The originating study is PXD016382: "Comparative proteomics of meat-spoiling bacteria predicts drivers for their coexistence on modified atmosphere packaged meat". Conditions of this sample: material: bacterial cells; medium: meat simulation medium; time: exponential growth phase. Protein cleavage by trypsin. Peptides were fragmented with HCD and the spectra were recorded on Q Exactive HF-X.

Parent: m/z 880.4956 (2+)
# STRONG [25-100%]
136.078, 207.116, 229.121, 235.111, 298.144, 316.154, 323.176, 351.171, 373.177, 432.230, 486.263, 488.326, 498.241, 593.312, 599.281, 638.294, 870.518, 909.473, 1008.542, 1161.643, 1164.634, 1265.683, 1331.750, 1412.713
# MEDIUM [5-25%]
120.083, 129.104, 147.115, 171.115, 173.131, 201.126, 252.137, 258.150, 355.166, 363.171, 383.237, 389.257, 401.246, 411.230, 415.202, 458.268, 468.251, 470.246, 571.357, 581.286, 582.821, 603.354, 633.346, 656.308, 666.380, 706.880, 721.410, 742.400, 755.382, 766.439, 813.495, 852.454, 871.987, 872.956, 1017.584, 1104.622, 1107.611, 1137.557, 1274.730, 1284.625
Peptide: LDSIGIGSFGPIDVNKK
Posterior probability: 99%
Error: +14.2 ppm | Explained intensity: 39% | Bonds covered: 13 of 16 | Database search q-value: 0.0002 | Measured neutral mass: 1758.977 Da
Peak identities: 120.083 Imm-F; 129.104 y1-H2O; 147.115 y1; 201.126 a2; 229.121 b2; 258.150 internal-SIG; 298.144 b3-H2O; 316.154 b3; 373.177 internal-DSIG; 389.257 y3; 411.230 b4-H2O; 458.268 a5; 468.251 b5-H2O; 486.263 b5; 488.326 y4; 603.354 y5; 666.380 y13^2+; 766.439 y15^2+; 813.495 y7; 870.518 y8; 871.987 precursor-NH3^2+; 1017.584 y9; 1104.622 y10; 1161.643 y11; 1274.730 y12; 1331.750 y13